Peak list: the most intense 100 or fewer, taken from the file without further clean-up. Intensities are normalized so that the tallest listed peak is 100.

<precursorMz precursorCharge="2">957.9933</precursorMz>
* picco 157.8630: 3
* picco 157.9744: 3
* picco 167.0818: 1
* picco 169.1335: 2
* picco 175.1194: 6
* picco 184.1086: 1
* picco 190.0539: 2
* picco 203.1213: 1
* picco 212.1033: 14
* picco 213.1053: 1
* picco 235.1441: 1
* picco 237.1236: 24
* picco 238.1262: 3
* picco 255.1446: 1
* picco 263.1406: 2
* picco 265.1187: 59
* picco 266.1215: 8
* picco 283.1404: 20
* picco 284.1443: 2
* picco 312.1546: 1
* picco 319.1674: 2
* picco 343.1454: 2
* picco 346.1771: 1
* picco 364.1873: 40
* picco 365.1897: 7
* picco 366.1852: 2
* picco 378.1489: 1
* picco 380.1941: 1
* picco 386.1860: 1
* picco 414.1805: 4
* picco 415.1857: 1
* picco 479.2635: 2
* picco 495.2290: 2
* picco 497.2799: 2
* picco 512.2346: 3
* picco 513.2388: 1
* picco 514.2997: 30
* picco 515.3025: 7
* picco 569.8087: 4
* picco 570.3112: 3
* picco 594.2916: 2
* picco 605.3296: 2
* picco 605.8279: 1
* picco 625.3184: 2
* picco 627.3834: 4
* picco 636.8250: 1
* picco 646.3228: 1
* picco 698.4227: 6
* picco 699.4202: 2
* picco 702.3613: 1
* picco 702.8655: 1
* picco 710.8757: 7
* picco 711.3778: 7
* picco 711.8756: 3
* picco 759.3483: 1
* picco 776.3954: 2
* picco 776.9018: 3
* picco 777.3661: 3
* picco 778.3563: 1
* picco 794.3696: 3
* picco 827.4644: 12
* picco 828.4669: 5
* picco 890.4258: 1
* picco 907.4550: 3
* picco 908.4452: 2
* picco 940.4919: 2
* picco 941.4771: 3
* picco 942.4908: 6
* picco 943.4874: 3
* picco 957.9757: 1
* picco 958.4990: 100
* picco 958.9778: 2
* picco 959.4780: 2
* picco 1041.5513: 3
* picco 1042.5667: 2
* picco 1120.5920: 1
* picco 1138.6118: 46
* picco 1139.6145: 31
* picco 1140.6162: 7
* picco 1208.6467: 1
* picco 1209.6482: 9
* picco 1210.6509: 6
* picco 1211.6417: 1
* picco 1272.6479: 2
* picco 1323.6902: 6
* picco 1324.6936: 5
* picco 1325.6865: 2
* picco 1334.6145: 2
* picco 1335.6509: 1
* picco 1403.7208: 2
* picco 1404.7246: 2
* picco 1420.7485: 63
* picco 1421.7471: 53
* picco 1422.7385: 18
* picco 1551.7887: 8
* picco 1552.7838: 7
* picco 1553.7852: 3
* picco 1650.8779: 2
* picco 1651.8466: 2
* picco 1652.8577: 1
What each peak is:
y13: 1420.7485
b2: 265.1187
y13 M+1: 1421.7471
y10: 1138.6118
b3: 364.1873
y10 M+1: 1139.6145
y4: 514.2997
a2: 237.1236
int PNA: 283.1404
y13 M+2: 1422.7385
int PN: 212.1033
y7: 827.4644
y11: 1209.6482
b2 M+1: 266.1215
y14: 1551.7887
y13^2+: 710.8757
b3 M+1: 365.1897
y4 M+1: 515.3025
y13^2+ M+1: 711.3778
y14 M+1: 1552.7838
y10 M+2: 1140.6162
y8: 942.4908
y1: 175.1194
y12: 1323.6902
y6: 698.4227
y11 M+1: 1210.6509
y7 M+1: 828.4669
y12 M+1: 1324.6936
y10^2+: 569.8087
int MPNA: 414.1805
y5: 627.3834
y9: 1041.5513
b7: 777.3661
y8 M+1: 943.4874
y14^2+ M+1: 776.9018
y10^2+ M+1: 570.3112
int PVDEA: 512.2346
y14 M+2: 1553.7852
a2 M+1: 238.1262
y16^2+: 907.4550
y13^2+ M+2: 711.8756
int MPN: 343.1454
y14^2+: 776.3954
y13-NH3: 1403.7208
y11^2+: 605.3296
int PNA M+1: 284.1443
y13-NH3 M+1: 1404.7246
int PVDEAI: 625.3184
int PNAPV: 479.2635
int PNAPVD: 594.2916
b4: 495.2290
int YV: 263.1406
y6 M+1: 699.4202
y12 M+2: 1325.6865
int PN M+1: 213.1053
y13-NH3^2+ M+1: 702.8655
y11^2+ M+1: 605.8279
y13-NH3^2+: 702.3613
int PVDEA M+1: 513.2388
int PN-CO: 184.1086
b7-H2O: 759.3483
int YV-CO: 235.1441
b3-H2O: 346.1771
int PVD: 312.1546
int PNAP: 380.1941
int VDEA: 415.1857
y10-H2O: 1120.5920
Proposed sequence: TYVMPNAPVDEAIPLER, fairly confident, 90%
Chemical formula: C85H135N21O27S | Calculated mass: 1913.9557 Da | Intensity explained: 80% | Bonds covered: 14 of 16 | Organism: Homo sapiens | Measured neutral mass: 1913.972 Da | Order not fixed by the main ion series: P14-E16

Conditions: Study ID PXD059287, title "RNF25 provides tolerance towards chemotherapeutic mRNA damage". Sample origin: Homo sapiens. Sample details: strain: HAP1; material: cells; dose: 5 µM; time: 4 hours; extract: diGly (ubiquitin remnant) peptide enrichment. Digested with trypsin. Acquisition: HCD on Q Exactive Plus.